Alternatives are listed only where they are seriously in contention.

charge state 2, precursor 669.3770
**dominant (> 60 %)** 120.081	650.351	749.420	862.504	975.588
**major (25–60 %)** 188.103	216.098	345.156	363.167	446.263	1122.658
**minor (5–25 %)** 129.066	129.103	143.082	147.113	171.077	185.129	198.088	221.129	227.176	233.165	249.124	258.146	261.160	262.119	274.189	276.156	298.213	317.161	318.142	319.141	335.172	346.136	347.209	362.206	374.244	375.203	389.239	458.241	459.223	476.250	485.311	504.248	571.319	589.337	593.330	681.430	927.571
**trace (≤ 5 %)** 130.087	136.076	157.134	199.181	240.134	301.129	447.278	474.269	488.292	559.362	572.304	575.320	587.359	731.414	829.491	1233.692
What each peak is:
ion	m/z
y1	147.113
y2	276.156
y3	389.239
y4	446.263
y5	593.330
y6	650.351
y7	749.420
y8	862.504
y9	975.588
y9²⁺	488.292
y10	1122.658
b2	216.098
b3	363.167
b4	476.250
b5	589.337
y1-H2O	129.103
y1-NH3	130.087
y2-H2O	258.146
y5-H2O	575.320
y7-H2O	731.414
b2-H2O	198.088
b3-H2O	345.156
b3-NH3	346.136
b4-H2O	458.241
b4-NH3	459.223
b5-H2O	571.319
b5-NH3	572.304
a2	188.103
a3	335.172
LL-CO internal	199.181
TF-CO internal	221.129
LL internal	227.176
FL-CO internal	233.165
TF internal	249.124
FL internal	261.160
GFG internal	262.119
TFL internal	362.206
FLL internal	374.244
GFGL internal	375.203
imm(F)	120.081
Best match: NTFLLVGFGLEK
Confidence: confident, 99%
PTMs: none; Precursor mass error: +0.3 ppm; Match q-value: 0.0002; Residues the ladder does not order: N1-T2

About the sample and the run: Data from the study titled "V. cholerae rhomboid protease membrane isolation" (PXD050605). The sample analysed here came from Vibrio cholerae O1 biovar El Tor str. N16961. Membrane fractions of Vibrio cholerae wild type, a glpG deletion mutant and an rssP insertion mutant were compared by label-free proteomics. The aim was to find proteins that need the rhomboid proteases GlpG or RssP for membrane localization. The sample: strain: N16961; material: membrane fraction; fraction: gel band 10. Proteins were cut into peptides with trypsin. Spectra from Orbitrap Fusion Lumos.